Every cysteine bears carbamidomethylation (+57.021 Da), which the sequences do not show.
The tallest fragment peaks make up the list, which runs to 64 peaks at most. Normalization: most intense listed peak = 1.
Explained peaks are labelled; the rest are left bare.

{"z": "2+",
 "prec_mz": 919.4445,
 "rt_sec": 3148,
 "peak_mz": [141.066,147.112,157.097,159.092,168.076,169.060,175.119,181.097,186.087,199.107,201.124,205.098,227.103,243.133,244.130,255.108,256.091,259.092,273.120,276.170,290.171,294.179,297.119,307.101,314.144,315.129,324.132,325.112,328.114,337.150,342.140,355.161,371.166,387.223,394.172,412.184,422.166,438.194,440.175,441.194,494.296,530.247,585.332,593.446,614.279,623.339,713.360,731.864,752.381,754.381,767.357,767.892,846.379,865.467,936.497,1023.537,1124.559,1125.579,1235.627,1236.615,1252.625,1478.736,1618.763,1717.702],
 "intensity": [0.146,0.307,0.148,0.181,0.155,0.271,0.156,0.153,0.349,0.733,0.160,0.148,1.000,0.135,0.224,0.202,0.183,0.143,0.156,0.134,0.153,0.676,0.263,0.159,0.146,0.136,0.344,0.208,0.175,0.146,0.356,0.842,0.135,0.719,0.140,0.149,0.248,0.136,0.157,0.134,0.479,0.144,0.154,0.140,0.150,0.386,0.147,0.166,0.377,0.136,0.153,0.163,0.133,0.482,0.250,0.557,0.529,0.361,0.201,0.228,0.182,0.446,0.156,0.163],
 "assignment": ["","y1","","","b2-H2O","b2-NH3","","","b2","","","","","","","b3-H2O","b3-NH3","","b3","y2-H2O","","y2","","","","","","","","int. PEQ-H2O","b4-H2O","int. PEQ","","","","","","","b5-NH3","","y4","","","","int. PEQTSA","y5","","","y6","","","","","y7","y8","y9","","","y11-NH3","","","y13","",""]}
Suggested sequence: QGSSPEQTSALEESLFK - 99%
Formula: C78H124N20O31; Error: +0.2 ppm; Backbone bonds with an ion: 11 of 16; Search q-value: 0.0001; Protein match: Protein ERP3 (MMYC01_210587, A0A175VNK4); Position in protein: 127-143; Taxon: Madurella mycetomatis; Observed mass: 1836.874 Da; Residues the ladder does not order: Q1-G2, P5-T8, S14-L15

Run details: This one is from Madurella mycetomatis. Sample details: strain: MM55; material: mycelia; treatment: iron limitation; time: 7 days; medium: iron-deplete yeast nitrogen base with glucose and glutamine, pH 6.5; extract: SDS lysate, FASP tryptic digest. Enzyme used for proteolysis: trypsin. Mass spectrometer: Q Exactive. Fragmentation method: HCD.